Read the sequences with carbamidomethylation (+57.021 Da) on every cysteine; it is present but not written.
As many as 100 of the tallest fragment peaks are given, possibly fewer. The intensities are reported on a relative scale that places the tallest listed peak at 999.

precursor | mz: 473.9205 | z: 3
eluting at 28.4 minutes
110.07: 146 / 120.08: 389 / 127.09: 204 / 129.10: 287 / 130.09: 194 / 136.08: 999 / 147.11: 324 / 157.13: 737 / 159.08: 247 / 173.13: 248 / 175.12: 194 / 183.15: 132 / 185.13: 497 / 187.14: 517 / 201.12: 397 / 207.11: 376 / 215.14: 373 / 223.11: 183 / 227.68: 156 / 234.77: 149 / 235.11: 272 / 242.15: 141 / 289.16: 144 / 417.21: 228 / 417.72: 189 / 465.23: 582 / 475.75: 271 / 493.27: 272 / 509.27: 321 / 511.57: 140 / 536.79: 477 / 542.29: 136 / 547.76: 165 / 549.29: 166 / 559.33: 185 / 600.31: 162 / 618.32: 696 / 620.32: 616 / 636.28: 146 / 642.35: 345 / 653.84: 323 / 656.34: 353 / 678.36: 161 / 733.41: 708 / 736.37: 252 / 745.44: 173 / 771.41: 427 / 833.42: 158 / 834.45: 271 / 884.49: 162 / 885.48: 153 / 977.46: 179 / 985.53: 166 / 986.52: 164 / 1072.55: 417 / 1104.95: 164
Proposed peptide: LAYSTLEHGTSLK
Probability correct: 99%
Could also be: none
Modified residues: none; Calculated mass: 1418.7405 Da; Precursor mass error: -0.6 ppm; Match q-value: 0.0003; Source protein: Nuclear receptor coactivator 7 (NCOA7, Q8NI08); Residues: 806-818; Residues the ladder does not order: H8-L12
Marked peaks: imm. H 110.07 | y1-H2O 129.10 | y1-NH3 130.09 | imm. Y 136.08 | y1 147.11 | a2 157.13 | b2 185.13 | b4-H2O 417.21 | y9^2 493.27 | y10^2 536.79 | y11^2 618.32 | y6 642.35 | y12^2 653.84 | y7 771.41 | y8 884.49 | y9 985.53 | y10 1072.55

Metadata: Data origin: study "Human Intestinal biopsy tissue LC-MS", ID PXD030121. The sample under study is from Homo sapiens. Conditions of this sample: material: colon biopsy tissue; clinical group: severe ulcerative colitis; treatment: none (no infliximab history). The proteins underwent trypsin digestion. How were the spectra acquired? On Orbitrap Exploris 480, using HCD.